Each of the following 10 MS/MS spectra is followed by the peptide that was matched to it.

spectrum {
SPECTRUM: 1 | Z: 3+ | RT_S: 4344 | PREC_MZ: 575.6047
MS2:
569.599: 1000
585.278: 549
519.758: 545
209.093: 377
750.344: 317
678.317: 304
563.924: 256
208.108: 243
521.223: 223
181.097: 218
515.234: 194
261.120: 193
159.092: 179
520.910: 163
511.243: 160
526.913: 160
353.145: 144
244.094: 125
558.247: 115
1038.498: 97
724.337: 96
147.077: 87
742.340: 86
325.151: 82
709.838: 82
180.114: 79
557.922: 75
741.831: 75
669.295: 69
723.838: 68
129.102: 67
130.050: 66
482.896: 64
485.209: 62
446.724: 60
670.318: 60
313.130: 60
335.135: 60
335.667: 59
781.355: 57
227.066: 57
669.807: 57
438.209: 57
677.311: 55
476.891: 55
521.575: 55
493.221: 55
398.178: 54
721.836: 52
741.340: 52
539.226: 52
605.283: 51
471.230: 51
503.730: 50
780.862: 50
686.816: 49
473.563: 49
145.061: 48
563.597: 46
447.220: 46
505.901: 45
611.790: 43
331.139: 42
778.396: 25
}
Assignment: QPGSWMPRDGKSHNQ, probability 99%
Ion assignments:
- y1-NH3, 130.05
- int. GS, 145.06
- y1, 147.08
- Imm-W, 159.09
- b2-H2O, 208.11
- b2-NH3, 209.09
- y2-NH3, 244.09
- y2, 261.12
- int. GSW-H2O, 313.13
- int. GSW, 331.14
- y6^2, 335.67
- b4-NH3, 353.15
- y3, 398.18
- y8^2, 471.23
- y4, 485.21
- y9-NH3^2, 511.24
- y9^2, 519.76
- b5-NH3, 539.23
- precursor-H2O^3, 569.60
- y10^2, 585.28
- b11-H2O^2, 611.79
- y11-NH3^2, 669.81
- y11^2, 678.32
- y12^2, 721.84
- b13-H2O^2, 723.84
- b13-NH3^2, 724.34
- y13-H2O^2, 741.34
- y13-NH3^2, 741.83
- y13^2, 750.34
- b14-H2O^2, 780.86
- b14-NH3^2, 781.36
- y9, 1038.50

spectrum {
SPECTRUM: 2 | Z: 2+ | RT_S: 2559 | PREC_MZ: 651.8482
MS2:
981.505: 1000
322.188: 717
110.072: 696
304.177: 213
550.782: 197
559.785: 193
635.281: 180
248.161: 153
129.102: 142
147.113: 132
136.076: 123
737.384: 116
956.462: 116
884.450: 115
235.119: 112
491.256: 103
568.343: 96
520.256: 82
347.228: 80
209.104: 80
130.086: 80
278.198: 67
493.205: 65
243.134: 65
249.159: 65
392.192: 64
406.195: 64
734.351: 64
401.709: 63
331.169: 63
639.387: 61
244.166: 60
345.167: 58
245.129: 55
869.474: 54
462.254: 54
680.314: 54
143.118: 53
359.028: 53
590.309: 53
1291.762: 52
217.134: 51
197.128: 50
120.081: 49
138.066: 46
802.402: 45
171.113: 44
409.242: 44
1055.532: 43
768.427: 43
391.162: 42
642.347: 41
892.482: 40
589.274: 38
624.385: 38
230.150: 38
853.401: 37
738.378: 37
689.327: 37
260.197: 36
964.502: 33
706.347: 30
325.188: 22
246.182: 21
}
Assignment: LAHPFFQDVTK, probability 99%
Ion assignments:
- Imm-H, 110.07
- Imm-F, 120.08
- y1-H2O, 129.10
- y1-NH3, 130.09
- y1, 147.11
- int. AH, 209.10
- int. PF-CO, 217.13
- y2-H2O, 230.15
- int. HP, 235.12
- int. PF, 245.13
- y2, 248.16
- b3-H2O, 304.18
- b3, 322.19
- y3, 347.23
- int. FQD, 391.16
- y4, 462.25
- y8^2, 491.26
- int. PFFQ, 520.26
- y9-H2O^2, 550.78
- y9^2, 559.79
- y5, 590.31
- int. PFFQD, 635.28
- int. PFFQDV, 734.35
- y6, 737.38
- y7, 884.45
- b8, 956.46
- y8, 981.51
- b9, 1055.53

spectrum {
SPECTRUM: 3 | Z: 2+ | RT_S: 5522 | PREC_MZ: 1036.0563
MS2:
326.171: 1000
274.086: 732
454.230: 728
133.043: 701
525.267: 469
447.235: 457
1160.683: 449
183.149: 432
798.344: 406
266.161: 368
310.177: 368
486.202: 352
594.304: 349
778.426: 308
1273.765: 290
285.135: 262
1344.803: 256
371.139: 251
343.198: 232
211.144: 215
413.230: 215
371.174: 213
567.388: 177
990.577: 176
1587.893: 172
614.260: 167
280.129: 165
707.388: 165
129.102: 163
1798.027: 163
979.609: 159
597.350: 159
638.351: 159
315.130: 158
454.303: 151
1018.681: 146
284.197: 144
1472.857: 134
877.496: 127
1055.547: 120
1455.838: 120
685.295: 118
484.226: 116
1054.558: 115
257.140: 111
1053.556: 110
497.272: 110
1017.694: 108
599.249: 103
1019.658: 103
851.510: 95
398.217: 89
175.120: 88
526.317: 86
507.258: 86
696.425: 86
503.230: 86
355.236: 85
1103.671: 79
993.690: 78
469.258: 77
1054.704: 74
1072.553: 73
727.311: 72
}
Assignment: [+42.0106]-AC[+57.0215]PLDQAIGLLVAIFHKY, probability 99%
Ion assignments:
- Imm-C(cam), 133.04
- b2, 274.09
- int. IGL, 284.20
- y2, 310.18
- int. DQA, 315.13
- int. PLD, 326.17
- int. AIGL, 355.24
- b3, 371.14
- int. C[+57.0215]PL, 371.17
- int. IFH, 398.22
- int. FHK, 413.23
- y3, 447.24
- int. PLDQ, 454.23
- int. AIFH, 469.26
- b4, 484.23
- int. C[+57.0215]PLD, 486.20
- int. PLDQA, 525.27
- int. IFHK, 526.32
- y4, 594.30
- b5, 599.25
- int. PLDQAI, 638.35
- y5, 707.39
- b6, 727.31
- y6, 778.43
- b7, 798.34
- y7, 877.50
- y8, 990.58
- y9, 1103.67
- y10, 1160.68
- y11, 1273.77
- y12, 1344.80
- y13-NH3, 1455.84
- y13, 1472.86
- y14, 1587.89
- y16, 1798.03

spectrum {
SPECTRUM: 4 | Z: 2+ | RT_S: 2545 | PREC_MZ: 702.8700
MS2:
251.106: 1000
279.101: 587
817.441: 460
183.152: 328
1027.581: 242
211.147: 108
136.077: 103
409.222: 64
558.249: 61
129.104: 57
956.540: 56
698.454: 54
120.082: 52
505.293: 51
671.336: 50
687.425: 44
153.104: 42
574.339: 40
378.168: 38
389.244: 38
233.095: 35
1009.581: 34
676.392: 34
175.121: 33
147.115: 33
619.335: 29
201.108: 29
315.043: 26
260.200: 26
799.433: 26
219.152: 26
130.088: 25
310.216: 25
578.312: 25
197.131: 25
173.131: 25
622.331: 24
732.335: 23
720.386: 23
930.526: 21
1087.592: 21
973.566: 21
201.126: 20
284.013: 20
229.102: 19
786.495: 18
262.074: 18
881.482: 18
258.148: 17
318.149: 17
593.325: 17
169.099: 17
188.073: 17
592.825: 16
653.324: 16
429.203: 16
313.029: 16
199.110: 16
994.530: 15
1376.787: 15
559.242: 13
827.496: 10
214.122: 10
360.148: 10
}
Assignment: DYVPIPTTEELK, probability 99%
Ion assignments:
- y1-H2O, 129.10
- y1-NH3, 130.09
- Imm-Y, 136.08
- y1, 147.12
- int. PI-CO, 183.15
- int. VP, 197.13
- int. PT, 199.11
- int. PI, 211.15
- a2, 251.11
- y2, 260.20
- b2, 279.10
- int. VPI, 310.22
- b3, 378.17
- y3, 389.24
- y7^2, 409.22
- int. PTTE, 429.20
- y9-H2O^2, 505.29
- int. PTTEE, 558.25
- y5, 619.34
- int. PTTEEL, 671.34
- y6, 720.39
- y7-H2O, 799.43
- y7, 817.44
- y8, 930.53
- y9, 1027.58

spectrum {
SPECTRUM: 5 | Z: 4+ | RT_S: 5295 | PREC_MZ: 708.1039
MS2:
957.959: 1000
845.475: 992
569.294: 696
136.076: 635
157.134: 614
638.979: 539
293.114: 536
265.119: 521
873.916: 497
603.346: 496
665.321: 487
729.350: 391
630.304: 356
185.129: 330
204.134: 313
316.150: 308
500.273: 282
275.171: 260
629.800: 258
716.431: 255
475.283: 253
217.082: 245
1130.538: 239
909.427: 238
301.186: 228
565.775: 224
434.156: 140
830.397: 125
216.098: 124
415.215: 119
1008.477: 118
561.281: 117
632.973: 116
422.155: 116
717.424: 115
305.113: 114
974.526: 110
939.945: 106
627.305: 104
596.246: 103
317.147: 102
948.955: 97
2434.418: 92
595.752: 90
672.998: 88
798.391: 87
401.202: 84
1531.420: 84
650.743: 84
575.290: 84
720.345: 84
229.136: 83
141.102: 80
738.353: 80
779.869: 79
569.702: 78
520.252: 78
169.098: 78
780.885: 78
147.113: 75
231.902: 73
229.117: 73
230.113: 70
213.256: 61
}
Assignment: AISEVVSQTPASTTQAGAPPRDTSQSDK, probability 99%
Ion assignments:
- y1, 147.11
- a2, 157.13
- b2, 185.13
- y4-H2O^2, 230.11
- int. SEV, 316.15
- int. SQT, 317.15
- b4, 401.20
- int. SEVV, 415.22
- b5, 500.27
- y15^3, 520.25
- y10^2, 565.78
- y12^2, 629.80
- y12^2+i, 630.30
- y19^3, 638.98
- y14-H2O^2, 720.35
- y14^2, 729.35
- y15^2, 779.87
- y16^2, 830.40
- y17^2, 873.92
- y18^2, 909.43
- y19-H2O^2, 948.96
- y19^2, 957.96
- y20^2, 1008.48
- y10, 1130.54

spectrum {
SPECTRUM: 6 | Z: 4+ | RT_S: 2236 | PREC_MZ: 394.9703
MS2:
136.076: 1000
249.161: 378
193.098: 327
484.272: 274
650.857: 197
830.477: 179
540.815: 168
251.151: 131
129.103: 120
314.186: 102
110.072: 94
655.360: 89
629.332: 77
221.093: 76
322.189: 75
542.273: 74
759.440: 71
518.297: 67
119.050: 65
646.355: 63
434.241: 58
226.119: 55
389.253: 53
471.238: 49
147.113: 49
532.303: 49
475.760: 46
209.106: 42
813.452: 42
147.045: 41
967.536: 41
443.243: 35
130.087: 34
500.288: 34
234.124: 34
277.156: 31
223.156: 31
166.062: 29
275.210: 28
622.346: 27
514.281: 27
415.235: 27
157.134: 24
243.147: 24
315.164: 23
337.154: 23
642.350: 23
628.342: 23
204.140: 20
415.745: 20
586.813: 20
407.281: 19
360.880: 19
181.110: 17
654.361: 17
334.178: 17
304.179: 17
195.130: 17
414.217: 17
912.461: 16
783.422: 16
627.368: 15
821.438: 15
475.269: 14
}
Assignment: YIGYLHAIQENKK, probability 99%
Ion assignments:
- Imm-H, 110.07
- y1-H2O, 129.10
- y1-NH3, 130.09
- Imm-Y, 136.08
- y1, 147.11
- int. HA-CO, 181.11
- int. GY-CO, 193.10
- y3^2, 195.13
- int. HA, 209.11
- int. GY, 221.09
- int. LH-CO, 223.16
- int. NK, 243.15
- a2, 249.16
- int. LH, 251.15
- y2, 275.21
- b2, 277.16
- y5-NH3^2, 315.16
- int. LHA, 322.19
- b3, 334.18
- y9^3, 360.88
- y3, 389.25
- int. YLH, 414.22
- y10^3, 415.24
- y7^2, 415.75
- y11^3, 434.24
- int. GYLH, 471.24
- y8-H2O^2, 475.27
- y8-NH3^2, 475.76
- y8^2, 484.27
- y4-H2O, 500.29
- y4, 518.30
- y9-NH3^2, 532.30
- y9^2, 540.82
- y10^2, 622.35
- y5-H2O, 628.34
- y5-NH3, 629.33
- y11-NH3^2, 642.35
- y5, 646.36
- y11^2, 650.86
- y6, 759.44
- y7-NH3, 813.45
- y7, 830.48
- y8, 967.54

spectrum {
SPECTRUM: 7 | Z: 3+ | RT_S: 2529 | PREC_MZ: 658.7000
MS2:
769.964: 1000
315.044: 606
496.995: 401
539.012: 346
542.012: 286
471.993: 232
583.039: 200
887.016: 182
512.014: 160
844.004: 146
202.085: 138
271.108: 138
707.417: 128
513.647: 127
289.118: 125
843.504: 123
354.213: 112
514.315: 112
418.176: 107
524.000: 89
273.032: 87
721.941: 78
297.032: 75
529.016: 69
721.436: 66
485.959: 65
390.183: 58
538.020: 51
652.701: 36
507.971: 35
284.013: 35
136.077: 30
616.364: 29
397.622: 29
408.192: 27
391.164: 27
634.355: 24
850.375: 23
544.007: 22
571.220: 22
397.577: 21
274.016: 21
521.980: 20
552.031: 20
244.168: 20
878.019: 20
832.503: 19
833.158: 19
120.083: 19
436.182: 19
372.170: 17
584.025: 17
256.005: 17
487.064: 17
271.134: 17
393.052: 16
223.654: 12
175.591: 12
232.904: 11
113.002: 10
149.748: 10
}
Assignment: SNSFPPIRPATVPPPTAPK, probability 90%
Ion assignments:
- Imm-F, 120.08
- b2, 202.09
- y2, 244.17
- b3-H2O, 271.11
- b3, 289.12
- y7^2, 354.21
- a4, 408.19
- b4-H2O, 418.18
- b4, 436.18
- y12^2, 616.36
- b12^2, 634.36
- precursor-H2O^3, 652.70
- y7, 707.42
- y14^2, 721.44
- y14^2+i, 721.94
- y15^2, 769.96
- y16^2, 843.50
- y16^2+i, 844.00
- y17-H2O^2, 878.02
- y17^2, 887.02

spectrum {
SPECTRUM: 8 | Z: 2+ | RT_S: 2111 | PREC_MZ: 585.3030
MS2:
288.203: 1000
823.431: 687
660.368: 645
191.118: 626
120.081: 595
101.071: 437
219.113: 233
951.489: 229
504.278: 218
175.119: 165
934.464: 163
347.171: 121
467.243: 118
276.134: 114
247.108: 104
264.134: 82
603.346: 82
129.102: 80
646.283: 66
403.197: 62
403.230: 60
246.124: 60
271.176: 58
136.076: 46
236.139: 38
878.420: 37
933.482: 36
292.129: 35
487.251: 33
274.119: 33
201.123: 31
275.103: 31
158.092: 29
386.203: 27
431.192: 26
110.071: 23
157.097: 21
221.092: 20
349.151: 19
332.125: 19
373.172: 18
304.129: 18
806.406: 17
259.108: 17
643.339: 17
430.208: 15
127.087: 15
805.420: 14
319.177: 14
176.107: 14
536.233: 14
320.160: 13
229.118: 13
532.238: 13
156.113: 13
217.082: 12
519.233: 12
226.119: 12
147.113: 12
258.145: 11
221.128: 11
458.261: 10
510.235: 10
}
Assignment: AFQYGVTDLR, probability 99%
Ion assignments:
- Imm-Q, 101.07
- Imm-F, 120.08
- int. GV-CO, 129.10
- Imm-Y, 136.08
- int. GV, 157.10
- y1-NH3, 158.09
- y1, 175.12
- a2, 191.12
- int. VT, 201.12
- int. TD, 217.08
- b2, 219.11
- int. YG, 221.09
- int. DL, 229.12
- int. GVT, 258.15
- int. QY-CO, 264.13
- y2-NH3, 271.18
- int. FQ, 276.13
- y2, 288.20
- int. QY, 292.13
- a3, 319.18
- int. YGV, 320.16
- b3, 347.17
- int. QYG, 349.15
- int. GVTD, 373.17
- y3-NH3, 386.20
- y3, 403.23
- y8-H2O^2, 467.24
- y4-NH3, 487.25
- y4, 504.28
- b4, 510.24
- y5, 603.35
- y6-NH3, 643.34
- y6, 660.37
- y7-H2O, 805.42
- y7-NH3, 806.41
- y7, 823.43
- y8-H2O, 933.48
- y8-NH3, 934.46
- y8, 951.49

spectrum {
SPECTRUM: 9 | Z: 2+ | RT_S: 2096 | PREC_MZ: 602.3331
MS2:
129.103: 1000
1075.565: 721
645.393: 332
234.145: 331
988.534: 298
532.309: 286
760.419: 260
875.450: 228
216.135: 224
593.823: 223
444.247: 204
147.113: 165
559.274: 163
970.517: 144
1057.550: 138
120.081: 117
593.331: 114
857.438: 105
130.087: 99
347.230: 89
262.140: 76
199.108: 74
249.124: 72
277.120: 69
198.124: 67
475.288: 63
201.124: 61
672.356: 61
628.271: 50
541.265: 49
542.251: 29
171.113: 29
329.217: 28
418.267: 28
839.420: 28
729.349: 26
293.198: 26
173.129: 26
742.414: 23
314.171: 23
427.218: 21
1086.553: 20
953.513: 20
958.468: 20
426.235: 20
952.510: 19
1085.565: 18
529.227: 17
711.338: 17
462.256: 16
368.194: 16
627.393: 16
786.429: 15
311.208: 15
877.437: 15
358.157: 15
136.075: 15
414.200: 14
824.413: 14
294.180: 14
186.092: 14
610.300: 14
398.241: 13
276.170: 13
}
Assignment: KSIDDIGGALSK, probability 99%
Ion assignments:
- y1-H2O, 129.10
- y1-NH3, 130.09
- y1, 147.11
- int. IG, 171.11
- int. SI-CO, 173.13
- b2-H2O, 198.12
- b2-NH3, 199.11
- int. SI, 201.12
- b2, 216.14
- y2, 234.15
- b3-H2O, 311.21
- b3, 329.22
- y3, 347.23
- y4, 418.27
- b4-H2O, 426.24
- b4-NH3, 427.22
- b4, 444.25
- y5, 475.29
- y6, 532.31
- b5-H2O, 541.27
- b5-NH3, 542.25
- b5, 559.27
- precursor-H2O^2, 593.33
- precursor-NH3^2, 593.82
- y7, 645.39
- b6, 672.36
- y8-H2O, 742.41
- y8, 760.42
- b9-H2O, 839.42
- b9, 857.44
- y9, 875.45
- b10-H2O, 952.51
- b10-H2O+i, 953.51
- b10, 970.52
- y10, 988.53
- b11, 1057.55
- y11, 1075.57

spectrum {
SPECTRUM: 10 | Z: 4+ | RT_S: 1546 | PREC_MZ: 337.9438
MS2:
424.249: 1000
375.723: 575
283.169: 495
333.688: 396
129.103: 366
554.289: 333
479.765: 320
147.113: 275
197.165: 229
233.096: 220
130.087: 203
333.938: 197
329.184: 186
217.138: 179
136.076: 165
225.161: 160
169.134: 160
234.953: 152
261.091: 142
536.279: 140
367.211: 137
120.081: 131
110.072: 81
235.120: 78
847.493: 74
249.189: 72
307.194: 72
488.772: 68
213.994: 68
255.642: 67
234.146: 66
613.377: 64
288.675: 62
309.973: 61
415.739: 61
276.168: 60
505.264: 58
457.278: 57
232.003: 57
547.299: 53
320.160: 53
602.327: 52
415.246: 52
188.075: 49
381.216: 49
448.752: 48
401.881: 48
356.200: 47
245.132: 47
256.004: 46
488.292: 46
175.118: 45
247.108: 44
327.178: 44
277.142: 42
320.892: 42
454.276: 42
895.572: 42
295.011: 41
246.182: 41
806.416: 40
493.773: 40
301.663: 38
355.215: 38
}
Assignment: KIMEPHRPNVK, probability 99%
Ion assignments:
- Imm-H, 110.07
- y1-H2O, 129.10
- y1-NH3, 130.09
- y1, 147.11
- int. IM-CO, 217.14
- b2-NH3, 225.16
- int. ME-CO, 233.10
- int. PH, 235.12
- int. IM, 245.13
- y2, 246.18
- int. ME, 261.09
- y7^3, 283.17
- y5^2, 307.19
- precursor-NH3^4, 333.69
- precursor-NH3^4+i, 333.94
- b3-H2O, 355.22
- b3-NH3, 356.20
- y6-NH3^2, 367.21
- y6^2, 375.72
- y7-NH3^2, 415.74
- y7^2, 424.25
- y4, 457.28
- y8-H2O^2, 479.77
- y8^2, 488.77
- int. HRPN, 505.26
- y9^2, 554.29
- y5, 613.38
- y7, 847.49

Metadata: The sample originates from Homo sapiens. Fragmentation: HCD.